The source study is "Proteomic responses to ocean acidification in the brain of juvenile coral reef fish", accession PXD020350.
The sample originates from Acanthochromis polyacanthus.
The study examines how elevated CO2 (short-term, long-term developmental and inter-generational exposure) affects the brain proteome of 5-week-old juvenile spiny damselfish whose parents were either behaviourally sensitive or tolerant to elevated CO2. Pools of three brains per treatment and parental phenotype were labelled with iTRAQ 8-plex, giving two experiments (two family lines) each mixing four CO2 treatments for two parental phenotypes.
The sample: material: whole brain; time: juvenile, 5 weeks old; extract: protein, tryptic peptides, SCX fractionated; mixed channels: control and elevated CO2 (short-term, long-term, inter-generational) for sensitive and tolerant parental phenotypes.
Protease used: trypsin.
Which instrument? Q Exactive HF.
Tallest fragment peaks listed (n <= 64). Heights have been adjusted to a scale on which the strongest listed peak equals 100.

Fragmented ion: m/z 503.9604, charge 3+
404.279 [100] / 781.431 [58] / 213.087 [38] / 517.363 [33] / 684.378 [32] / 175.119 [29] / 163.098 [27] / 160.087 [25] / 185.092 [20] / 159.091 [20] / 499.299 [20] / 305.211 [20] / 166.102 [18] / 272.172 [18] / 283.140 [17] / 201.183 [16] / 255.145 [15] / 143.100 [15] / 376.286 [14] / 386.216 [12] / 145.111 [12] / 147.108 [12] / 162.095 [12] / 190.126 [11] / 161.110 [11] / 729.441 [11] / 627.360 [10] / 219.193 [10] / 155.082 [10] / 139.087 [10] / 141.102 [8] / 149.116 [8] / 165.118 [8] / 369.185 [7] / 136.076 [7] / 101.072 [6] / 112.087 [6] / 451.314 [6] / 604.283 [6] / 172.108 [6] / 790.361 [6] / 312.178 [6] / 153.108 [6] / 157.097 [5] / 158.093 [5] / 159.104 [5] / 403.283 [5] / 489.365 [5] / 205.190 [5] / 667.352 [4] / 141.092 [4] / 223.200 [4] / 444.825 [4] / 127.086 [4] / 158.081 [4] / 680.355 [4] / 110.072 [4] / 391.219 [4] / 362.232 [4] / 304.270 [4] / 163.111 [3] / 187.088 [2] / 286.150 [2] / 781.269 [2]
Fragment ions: y1 +R (175.119) | y2 +P (272.172) | y3 +N (386.216) | y4 +I (499.299) | y5 +Q (627.360) | y6 +G (684.378) | y7 +P (781.431) | y7++ (391.219) | b1 +[+304.2054]-V (404.279) | b2 +I (517.363) | b4 +PD (729.441) | y1-NH3 (158.093) | y2-NH3 (255.145) | y3-NH3 (369.185) | y6-NH3 (667.352) | a1 (376.286) | a2 (489.365) | int(PG-CO) (127.086) | int(PG) (155.082) | int(PD-CO) (185.092) | int(PD) (213.087) | int(PGQ) (283.140) | Imm-Q (101.072) | Imm-R-NH3 (112.087) | whole tag (305.211)
Matches:
#1 [+304.2054]-VIPDPGQINPR (99%)
Bonds covered: 9 of 10
Source protein: Calcium-transporting ATPase (A0A3Q1EGS4)
Species: Acanthochromis polyacanthus
Order not shown by the fragments: P3-D4